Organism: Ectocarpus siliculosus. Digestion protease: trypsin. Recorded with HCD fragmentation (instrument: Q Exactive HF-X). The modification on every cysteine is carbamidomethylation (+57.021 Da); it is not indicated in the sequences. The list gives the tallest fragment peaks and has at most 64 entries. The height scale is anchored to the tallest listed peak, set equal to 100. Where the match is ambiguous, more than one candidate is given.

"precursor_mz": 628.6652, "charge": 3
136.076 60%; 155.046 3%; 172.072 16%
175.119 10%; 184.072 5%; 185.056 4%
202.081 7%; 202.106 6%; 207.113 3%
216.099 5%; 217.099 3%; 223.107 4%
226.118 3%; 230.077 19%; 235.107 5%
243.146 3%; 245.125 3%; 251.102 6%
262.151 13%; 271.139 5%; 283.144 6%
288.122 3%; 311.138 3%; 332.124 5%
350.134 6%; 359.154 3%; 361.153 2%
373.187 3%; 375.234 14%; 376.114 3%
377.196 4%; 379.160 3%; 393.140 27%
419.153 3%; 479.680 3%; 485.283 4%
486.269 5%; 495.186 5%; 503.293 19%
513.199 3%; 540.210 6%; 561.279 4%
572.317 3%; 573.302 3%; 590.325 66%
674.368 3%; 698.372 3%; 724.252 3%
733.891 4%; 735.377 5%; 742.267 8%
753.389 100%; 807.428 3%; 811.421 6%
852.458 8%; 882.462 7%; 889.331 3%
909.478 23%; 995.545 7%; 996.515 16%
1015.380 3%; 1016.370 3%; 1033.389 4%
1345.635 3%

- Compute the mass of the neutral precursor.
  1882.974 Da = 3 × (m/z − 1.00728).

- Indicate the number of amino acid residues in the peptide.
  Length: 18 residues.

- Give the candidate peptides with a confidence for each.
  GNVFATDAILAHLMASPR 0.99

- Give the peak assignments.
  155.046  b2-NH3
172.072  b2
175.119  y1
207.113  y4-NH3 2+
243.146  a3
271.139  b3
359.154  int(ATDA)
561.279  y5
674.368  y6
698.372  y13 2+
733.891  y14 2+
807.428  y15 2+
811.421  y7
882.462  y8
995.545  y9
Likely interfering peptide: NDYFSDFSGVYSQISR (3+, m/z 628.95): b2 230.077, y2 262.151, y3 375.234, b3 393.140, y4 503.293, b4 540.210, y5 590.325, b6 742.267, y6 753.389, y7 852.458, b7 889.331, y8 909.478, y9 996.515, b9 1033.389, y12 1345.635